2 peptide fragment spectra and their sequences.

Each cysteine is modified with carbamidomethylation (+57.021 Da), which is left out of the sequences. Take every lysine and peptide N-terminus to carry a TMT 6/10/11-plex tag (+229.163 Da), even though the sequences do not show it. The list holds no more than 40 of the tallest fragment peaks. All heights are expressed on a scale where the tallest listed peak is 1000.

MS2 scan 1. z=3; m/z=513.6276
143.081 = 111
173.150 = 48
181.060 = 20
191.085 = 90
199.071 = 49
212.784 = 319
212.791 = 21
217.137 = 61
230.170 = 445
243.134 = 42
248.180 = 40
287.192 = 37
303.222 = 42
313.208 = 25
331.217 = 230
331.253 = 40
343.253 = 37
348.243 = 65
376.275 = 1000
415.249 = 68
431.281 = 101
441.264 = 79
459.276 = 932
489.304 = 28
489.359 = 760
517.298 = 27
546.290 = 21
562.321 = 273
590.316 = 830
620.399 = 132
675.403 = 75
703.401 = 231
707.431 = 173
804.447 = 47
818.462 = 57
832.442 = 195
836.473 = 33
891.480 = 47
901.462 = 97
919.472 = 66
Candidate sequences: {"TQMLESMIK": "99%"}
Calculated monoisotopic mass: 1537.8614 Da; Protein match: Pyruvate kinase (A0A289YCF0); Position in protein: 319-327; Neutral mass: 1537.861 Da; Specificity: one end was not made by the enzyme; Residues whose order the peaks leave open: none
Annotated peaks:
| m/z | ion |
|---|---|
| 376.28 | y1 |
| 489.36 | y2 |
| 620.40 | y3 |
| 707.43 | y4 |
| 836.47 | y5 |
| 331.22 | b1 |
| 459.28 | b2 |
| 590.32 | b3 |
| 703.40 | b4 |
| 832.44 | b5 |
| 919.47 | b6 |
| 818.46 | y5-H2O |
| 441.26 | b2-H2O |
| 901.46 | b6-H2O |
| 303.22 | a1 |
| 431.28 | a2 |
| 562.32 | a3 |
| 675.40 | a4 |
| 804.45 | a5 |
| 891.48 | a6 |
| 243.13 | LE internal |
| 230.17 | whole tag |

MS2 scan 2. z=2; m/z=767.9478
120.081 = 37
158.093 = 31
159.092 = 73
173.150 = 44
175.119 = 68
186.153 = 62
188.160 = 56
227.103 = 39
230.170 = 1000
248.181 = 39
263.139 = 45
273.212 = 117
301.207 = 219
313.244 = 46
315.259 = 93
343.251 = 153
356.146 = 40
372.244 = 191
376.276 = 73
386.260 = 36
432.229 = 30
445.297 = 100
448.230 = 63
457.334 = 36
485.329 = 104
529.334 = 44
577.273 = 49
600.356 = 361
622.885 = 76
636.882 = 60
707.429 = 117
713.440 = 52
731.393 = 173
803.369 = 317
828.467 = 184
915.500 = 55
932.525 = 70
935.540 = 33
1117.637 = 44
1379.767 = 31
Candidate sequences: {"AALDIDSKPF": "99%"}
Calculated monoisotopic mass: 1533.8808 Da; Protein match: Pyruvate kinase (A0A289YCF0); Position in protein: 22-31; Neutral mass: 1533.881 Da; Specificity: one end was not made by the enzyme; Residues whose order the peaks leave open: P9-F10
Annotated peaks:
| m/z | ion |
|---|---|
| 263.14 | y2 |
| 707.43 | y4 |
| 935.54 | y6 |
| 301.21 | b1 |
| 372.24 | b2 |
| 485.33 | b3 |
| 600.36 | b4 |
| 713.44 | b5 |
| 828.47 | b6 |
| 915.50 | b7 |
| 636.88 | b8^2 |
| 273.21 | a1 |
| 457.33 | a3 |
| 120.08 | imm(F) |
| 230.17 | whole tag |

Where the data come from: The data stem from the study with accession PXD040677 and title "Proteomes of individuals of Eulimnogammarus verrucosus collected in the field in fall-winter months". Sample species: Eulimnogammarus verrucosus. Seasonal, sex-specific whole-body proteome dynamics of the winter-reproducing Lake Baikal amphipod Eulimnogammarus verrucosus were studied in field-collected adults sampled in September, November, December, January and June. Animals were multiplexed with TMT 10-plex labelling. The proteins had been digested by trypsin. MS instrument: Q Exactive HF. Where isotope peaks gave a fragment's charge, it was converted to its singly charged m/z.